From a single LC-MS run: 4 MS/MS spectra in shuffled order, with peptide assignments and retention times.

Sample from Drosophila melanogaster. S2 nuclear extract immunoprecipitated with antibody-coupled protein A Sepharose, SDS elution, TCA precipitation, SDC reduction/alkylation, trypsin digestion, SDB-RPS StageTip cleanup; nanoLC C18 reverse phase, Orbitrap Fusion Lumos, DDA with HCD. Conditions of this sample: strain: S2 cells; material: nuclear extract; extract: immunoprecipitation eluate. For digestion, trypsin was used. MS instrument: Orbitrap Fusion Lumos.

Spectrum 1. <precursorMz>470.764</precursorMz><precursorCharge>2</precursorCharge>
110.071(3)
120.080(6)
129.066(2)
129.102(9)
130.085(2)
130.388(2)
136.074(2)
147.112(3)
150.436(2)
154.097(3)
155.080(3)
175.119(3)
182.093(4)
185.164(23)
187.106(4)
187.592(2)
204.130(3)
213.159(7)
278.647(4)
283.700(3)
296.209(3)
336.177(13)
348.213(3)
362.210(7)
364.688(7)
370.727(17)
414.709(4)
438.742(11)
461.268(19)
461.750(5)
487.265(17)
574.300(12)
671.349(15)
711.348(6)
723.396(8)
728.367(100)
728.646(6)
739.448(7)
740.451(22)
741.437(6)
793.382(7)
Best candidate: VLGPSPQSR
Probability: 99%
Other candidates: none
Annotated peaks:
y1 +R 175.119
y4 +PQS 487.265
y5 +S 574.300
y6 +P 671.349
y6 2+ 336.177
y7 +G 728.367
y7 2+ 364.688
b2 +VL 213.159
y5-H2O 2+ 278.647
y7-NH3 711.348
a2 185.164
int(GP) 155.080
Recorded at 18.5 min

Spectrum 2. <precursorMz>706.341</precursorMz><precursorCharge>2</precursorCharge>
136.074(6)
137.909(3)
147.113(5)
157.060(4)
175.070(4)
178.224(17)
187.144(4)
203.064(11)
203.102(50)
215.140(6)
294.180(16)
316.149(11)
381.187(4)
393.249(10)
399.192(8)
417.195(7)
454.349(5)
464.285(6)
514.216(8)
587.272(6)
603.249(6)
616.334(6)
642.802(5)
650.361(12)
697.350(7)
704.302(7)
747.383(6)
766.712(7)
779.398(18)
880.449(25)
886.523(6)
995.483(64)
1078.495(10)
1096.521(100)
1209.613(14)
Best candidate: SDLTDTEWAVFK
Probability: 99%
Other candidates: none
Annotated peaks:
y1 +K 147.113
y2 +F 294.180
y3 +V 393.249
y4 +A 464.285
y5 +W 650.361
y6 +E 779.398
y7 +T 880.449
y8 +D 995.483
y9 +T 1096.521
y10 +L 1209.613
b2 +SD 203.064
b3 +L 316.149
b4 +T 417.195
b4-H2O 399.192
b5-H2O 514.216
a2 175.070
int(LT-CO) 187.144
int(LT) 215.140
Recorded at 60.0 min

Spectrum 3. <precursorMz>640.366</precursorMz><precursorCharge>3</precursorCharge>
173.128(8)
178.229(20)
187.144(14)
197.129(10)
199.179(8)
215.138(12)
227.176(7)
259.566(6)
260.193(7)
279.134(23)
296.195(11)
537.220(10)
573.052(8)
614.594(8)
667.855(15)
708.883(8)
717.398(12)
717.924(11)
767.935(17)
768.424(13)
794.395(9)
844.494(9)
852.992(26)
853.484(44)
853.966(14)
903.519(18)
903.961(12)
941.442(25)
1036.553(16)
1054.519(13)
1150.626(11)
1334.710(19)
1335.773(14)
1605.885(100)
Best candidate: ITVATVNALNYLKEELK
Probability: 99%
Other candidates: none
Annotated peaks:
y2 +LK 260.193
y8 1036.553
y11 +NAL 1334.710
y12 2+ +V 717.398
y13 2+ +T 767.935
y14 +A 1605.885
y15 2+ +V 852.992
y16 2+ +T 903.519
b2 +IT 215.138
y12-NH3 2+ 708.883
b2-H2O 197.129
b3-H2O 296.195
a2 187.144
Recorded at 63.6 min

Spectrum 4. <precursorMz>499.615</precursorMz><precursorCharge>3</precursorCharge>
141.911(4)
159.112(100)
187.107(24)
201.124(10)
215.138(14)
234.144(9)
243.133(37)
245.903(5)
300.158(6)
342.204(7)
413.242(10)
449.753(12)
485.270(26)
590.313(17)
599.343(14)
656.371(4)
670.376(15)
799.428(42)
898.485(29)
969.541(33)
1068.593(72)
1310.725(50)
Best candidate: SVLEVAVEHSVLSK
Probability: 99%
Other candidates: none
Annotated peaks:
y2 +SK 234.144
y6 670.376
y7 +E 799.428
y8 +V 898.485
y8 2+ 449.753
y9 +A 969.541
y9 2+ 485.270
y10 +V 1068.593
y12 +LE 1310.725
b2 +SV 187.107
b6 599.343
y4-NH3 2+ 215.138
y11-H2O 2+ 590.313
a2 159.112
int(LS) 201.124
int(LE) 243.133
int(VLE) 342.204
Recorded at 51.0 min